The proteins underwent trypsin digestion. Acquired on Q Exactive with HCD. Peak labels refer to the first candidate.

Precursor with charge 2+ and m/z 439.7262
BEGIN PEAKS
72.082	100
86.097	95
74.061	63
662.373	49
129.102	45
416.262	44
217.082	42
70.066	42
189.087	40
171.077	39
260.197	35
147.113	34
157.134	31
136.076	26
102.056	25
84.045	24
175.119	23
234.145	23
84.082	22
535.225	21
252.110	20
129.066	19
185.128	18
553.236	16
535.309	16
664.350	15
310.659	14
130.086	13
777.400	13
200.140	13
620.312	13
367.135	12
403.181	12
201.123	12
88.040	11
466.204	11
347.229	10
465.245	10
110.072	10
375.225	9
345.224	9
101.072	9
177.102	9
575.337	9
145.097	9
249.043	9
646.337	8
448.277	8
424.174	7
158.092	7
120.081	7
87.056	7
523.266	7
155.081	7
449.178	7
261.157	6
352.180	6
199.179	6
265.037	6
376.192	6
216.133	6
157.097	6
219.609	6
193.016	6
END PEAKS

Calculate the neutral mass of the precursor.
Using (m/z − 1.00728) × 2, the mass is 877.438 Da.

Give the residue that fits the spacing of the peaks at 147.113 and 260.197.
The gap comes to 113.084. The residue that fits is leucine or isoleucine (L/I), residue mass 113.084.

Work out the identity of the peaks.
{"147.113": "y1 +K", "260.197": "y2 +L", "375.225": "y3 +D", "575.337": "y5 +SL", "662.373": "y6 +S", "777.400": "y7 +D", "217.082": "b2 +TD", "129.102": "y1-H2O", "130.086": "y1-NH3", "74.061": "a1", "189.087": "a2", "403.181": "int. DSSL", "84.082": "immonium K-NH3", "86.097": "immonium L/I", "88.040": "immonium D"}

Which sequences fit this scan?
TDSSLDLK - 99%

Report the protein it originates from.
Uncharacterized protein YNL050C (YNL050C, P53952), residues 53 to 60.

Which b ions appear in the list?
b2.

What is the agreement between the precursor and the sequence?
The calculated m/z is 439.7269, so the error is -1.6 ppm.